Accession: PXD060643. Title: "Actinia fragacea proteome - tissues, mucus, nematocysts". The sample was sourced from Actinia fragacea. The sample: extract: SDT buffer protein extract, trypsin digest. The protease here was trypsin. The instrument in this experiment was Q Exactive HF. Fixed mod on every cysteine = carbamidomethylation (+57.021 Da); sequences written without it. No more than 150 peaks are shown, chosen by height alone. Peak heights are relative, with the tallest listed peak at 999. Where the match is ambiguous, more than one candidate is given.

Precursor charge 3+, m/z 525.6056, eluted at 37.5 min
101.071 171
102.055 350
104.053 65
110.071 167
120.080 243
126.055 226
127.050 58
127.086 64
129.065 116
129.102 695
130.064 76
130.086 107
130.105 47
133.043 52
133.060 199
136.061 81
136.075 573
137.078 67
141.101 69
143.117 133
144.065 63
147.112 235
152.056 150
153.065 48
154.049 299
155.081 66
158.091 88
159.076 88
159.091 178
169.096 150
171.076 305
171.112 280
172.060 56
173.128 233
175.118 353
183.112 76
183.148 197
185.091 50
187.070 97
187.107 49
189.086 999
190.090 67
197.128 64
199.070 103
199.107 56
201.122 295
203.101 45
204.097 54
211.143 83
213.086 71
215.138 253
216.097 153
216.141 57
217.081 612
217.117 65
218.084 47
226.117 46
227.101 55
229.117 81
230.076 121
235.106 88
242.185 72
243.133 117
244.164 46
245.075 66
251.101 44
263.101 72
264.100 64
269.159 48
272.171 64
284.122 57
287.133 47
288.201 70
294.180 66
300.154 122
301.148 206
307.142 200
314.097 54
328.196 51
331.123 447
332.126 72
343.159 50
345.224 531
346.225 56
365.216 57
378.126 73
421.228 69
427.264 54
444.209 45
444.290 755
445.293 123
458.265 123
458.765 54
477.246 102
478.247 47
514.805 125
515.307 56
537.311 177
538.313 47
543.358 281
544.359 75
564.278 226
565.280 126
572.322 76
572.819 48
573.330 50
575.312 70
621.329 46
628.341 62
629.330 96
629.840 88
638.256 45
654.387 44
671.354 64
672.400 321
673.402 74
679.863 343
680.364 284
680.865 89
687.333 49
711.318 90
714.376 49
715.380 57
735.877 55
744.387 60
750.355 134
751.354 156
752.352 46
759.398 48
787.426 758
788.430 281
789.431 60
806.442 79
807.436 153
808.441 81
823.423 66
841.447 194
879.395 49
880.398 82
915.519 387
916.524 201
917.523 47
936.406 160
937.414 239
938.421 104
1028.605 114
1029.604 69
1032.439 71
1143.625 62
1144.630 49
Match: SETNDLKDEVVGLR (confident)
Formula: C65H111N19O26
Calculated monoisotopic mass: 1573.7948 Da
Precursor mass error: +0.1 ppm
Bonds covered: 12 of 13
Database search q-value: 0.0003
Protein: Major antigen-like (LOC116302482, A0A6P8ILJ0)
Location: 1577-1590
Measured neutral mass: 1573.795 Da
Order not shown by the fragments: T3-N4
Interpreted peaks:
mz,ion
189.086,a2
787.426,y7
444.290,y4
217.081,b2
345.224,y3
331.123,TND internal
915.519,y8
175.118,y1
102.055,immonium E
679.863,y12++
672.400,y6
680.364,y12++ iso1
543.358,y5
788.430,y7 iso1
916.524,y8 iso1
514.805,y9++
445.293,y4 iso1
458.265,y8++
1028.605,y9
199.070,b2-H2O
680.865,y12++ iso2
158.091,y1-NH3
572.322,y10++
544.359,y5 iso1
673.402,y6 iso1
332.126,TND internal iso1
1032.439,b9
288.201,y2
1029.604,y9 iso1
190.090,a2 iso1
671.354,y12-NH3++
1143.625,y10
744.387,y13++
789.431,y7 iso2
346.225,y3 iso1
515.307,y9++ iso1
735.877,y13-NH3++
458.765,y8++ iso1
427.264,y4-NH3
328.196,y3-NH3
343.159,NDL internal
1144.630,y10 iso1
572.819,y10++ iso1
917.523,y8 iso2
218.084,b2 iso1
444.209,TNDL internal
654.387,y6-H2O